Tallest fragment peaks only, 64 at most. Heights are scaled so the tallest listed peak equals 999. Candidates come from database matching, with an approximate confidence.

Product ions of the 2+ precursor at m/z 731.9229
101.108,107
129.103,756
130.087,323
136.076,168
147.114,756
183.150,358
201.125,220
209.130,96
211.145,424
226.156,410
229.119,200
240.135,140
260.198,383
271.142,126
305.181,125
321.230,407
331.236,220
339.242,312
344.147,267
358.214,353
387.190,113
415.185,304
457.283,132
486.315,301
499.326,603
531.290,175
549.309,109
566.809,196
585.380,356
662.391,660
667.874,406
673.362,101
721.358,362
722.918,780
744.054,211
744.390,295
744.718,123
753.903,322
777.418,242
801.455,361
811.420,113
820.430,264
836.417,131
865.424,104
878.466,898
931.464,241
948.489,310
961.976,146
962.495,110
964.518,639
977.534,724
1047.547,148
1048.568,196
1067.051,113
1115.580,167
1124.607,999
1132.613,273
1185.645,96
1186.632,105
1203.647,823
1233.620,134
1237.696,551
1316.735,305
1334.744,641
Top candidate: KPLFVTDYPAAIK (0.99)
Modified residues: none | Formula: C71H111N15O18 | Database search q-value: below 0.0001 | From protein: Asparagine--tRNA ligase (asnS, A0A8S0VW59) | Position in protein: 349-361 | Taxon: Acididesulfobacillus acetoxydans
Matched peaks:
147.114	y1 +K
260.198	y2 +I
331.236	y3 +A
499.326	y5 +PA
662.391	y6 +Y
777.418	y7 +D
878.466	y8 +T
977.534	y9 +V
1124.607	y10 +F
1237.696	y11 +L
1334.744	y12 +P
667.874	y12 2+
226.156	b2 +KP
339.242	b3 +L
486.315	b4 +F
585.380	b5 +V
801.455	b7 +TD
964.518	b8 +Y
531.290	b9 2+ +P
1132.613	b10 +A
566.809	b10 2+
1203.647	b11 +A
1316.735	b12 +I
129.103	y1-H2O
130.087	y1-NH3
209.130	b2-NH3
321.230	b3-H2O
1115.580	b10-NH3
1185.645	b11-H2O
101.108	a1
722.918	p-H2O 2+
183.150	int. PL-CO
201.125	int. VT
211.145	int. PL
240.135	int. PAA
358.214	int. PLF
457.283	int. PLFV
673.362	int. PLFVTD
136.076	immonium Y
Further peaks fit a co-eluting peptide: VEDAVQVGDMISAK/2 at m/z 731.37, with b2 229.119, y3 305.181, b3 344.147, b4 415.185, y5 549.309, y7 721.358, y8 820.430, y9 948.489, y12 1233.620

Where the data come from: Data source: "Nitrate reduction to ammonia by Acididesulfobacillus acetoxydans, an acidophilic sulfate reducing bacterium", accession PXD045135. This sample is of Acididesulfobacillus acetoxydans origin. Recorded for this sample: strain: DSM 29876; material: cells; medium: anoxic basal medium with glycerol and yeast extract; time: mid-exponential phase; treatment: nitrate as electron acceptor (20 mM nitrate). Protease: trypsin. Data were collected with HCD fragmentation on Orbitrap Exploris 480.